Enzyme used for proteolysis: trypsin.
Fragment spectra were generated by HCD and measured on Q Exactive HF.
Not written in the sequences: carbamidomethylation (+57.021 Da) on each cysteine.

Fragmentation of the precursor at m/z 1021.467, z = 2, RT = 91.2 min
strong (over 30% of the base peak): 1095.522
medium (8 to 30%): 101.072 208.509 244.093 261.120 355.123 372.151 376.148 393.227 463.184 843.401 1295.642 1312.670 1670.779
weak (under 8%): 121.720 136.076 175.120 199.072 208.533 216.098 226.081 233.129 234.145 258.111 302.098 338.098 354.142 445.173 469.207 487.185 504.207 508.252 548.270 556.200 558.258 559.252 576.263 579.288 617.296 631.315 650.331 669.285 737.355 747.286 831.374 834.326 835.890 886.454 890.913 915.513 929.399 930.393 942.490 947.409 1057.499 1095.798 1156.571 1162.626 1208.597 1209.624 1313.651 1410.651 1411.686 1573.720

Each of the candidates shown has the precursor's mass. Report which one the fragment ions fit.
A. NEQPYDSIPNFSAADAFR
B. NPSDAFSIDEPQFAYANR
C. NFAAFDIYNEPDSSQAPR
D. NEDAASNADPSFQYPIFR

Candidate A, NEQPYDSIPNFSAADAFR. How many b and y ions does each candidate match? 20 for A, 5 for B, 2 for C and 2 for D.

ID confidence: high, 99%
Fragment annotation: 101.072 (Imm-Q), 136.076 (Imm-Y), 175.120 (y1), 216.098 (a2), 226.081 (b2-H2O), 244.093 (b2), 354.142 (b3-H2O), 355.123 (b3-NH3), 372.151 (b3), 376.148 (int(PYD)), 393.227 (y3), 463.184 (int(PYDS)), 469.207 (b4), 504.207 (int(QPYD)), 508.252 (y4), 548.270 (y10^2+), 576.263 (int(PYDSI)), 579.288 (y5), 650.331 (y6), 737.355 (y7), 747.286 (b6), 834.326 (b7), 835.890 (y15^2+), 890.913 (y16-H2O^2+), 929.399 (b8-H2O), 930.393 (b8-NH3), 947.409 (b8), 1095.522 (y10), 1208.597 (y11), 1295.642 (y12), 1410.651 (y13), 1573.720 (y14), 1670.779 (y15)
Probable co-eluting peptide: VIMASEVGVVDVPPEDVMR (2+), giving 631.315 (b6), 843.401 (y7), 1057.499 (y9), 1156.571 (y10)